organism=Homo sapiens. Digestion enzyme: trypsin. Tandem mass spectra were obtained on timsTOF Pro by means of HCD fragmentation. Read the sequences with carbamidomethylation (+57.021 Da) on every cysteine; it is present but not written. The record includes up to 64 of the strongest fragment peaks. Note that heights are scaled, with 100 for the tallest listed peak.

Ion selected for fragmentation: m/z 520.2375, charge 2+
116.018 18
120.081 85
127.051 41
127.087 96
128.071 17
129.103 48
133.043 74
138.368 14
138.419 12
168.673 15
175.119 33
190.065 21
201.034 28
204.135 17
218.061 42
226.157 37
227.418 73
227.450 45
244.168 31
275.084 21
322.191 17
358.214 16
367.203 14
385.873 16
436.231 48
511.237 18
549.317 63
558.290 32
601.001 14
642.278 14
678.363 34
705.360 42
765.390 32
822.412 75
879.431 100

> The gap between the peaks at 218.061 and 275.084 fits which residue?
It works out to 57.023, which fits glycine (G) (residue mass 57.021).

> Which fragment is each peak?
y1 175.119, y2 322.191, y3 436.231, y4 549.317, y5 678.363, y6 765.390, y7 822.412, y8 879.431, b2 218.061, b3 275.084, a1 133.043, a2 190.065, prec-H2O++ 511.237, Imm-F 120.081

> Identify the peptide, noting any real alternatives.
CGGSELNFR (confidence 99%)

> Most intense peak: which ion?
The ion observed at m/z 879.431 is y8. It represents the last 8 residues (GGSELNFR), charge 1+.